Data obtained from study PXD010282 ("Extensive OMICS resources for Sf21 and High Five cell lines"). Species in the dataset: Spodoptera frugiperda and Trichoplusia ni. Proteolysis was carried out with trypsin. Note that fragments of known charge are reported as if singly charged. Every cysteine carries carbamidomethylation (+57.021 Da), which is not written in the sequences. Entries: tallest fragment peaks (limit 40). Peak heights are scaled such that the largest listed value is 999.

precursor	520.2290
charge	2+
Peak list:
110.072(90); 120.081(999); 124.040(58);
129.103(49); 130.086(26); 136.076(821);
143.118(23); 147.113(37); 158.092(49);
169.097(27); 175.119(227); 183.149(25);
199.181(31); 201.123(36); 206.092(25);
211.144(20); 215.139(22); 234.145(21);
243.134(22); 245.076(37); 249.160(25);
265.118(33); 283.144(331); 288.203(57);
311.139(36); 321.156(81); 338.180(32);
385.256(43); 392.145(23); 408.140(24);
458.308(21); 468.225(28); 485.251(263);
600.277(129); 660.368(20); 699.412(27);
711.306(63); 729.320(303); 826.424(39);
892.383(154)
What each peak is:
175.119  y1
338.180  y2
485.251  y3
600.277  y4
729.320  y5
892.383  y6
311.139  b2
158.092  y1-NH3
321.156  y2-NH3
468.225  y3-NH3
711.306  y5-H2O
283.144  a2
245.076  internal ED
392.145  internal EDF
408.140  internal YED
120.081  immonium F
136.076  immonium Y
Candidate sequences:
1) FYEDFYR (0.99)
Molecular formula: C51H62N10O14 | Monoisotopic mass: 1038.4447 Da | Error: -1.2 ppm | Matched intensity: 82% | Backbone bonds with an ion: 6 of 6 | Precursor neutral mass: 1038.443 Da | Order taken from the database: none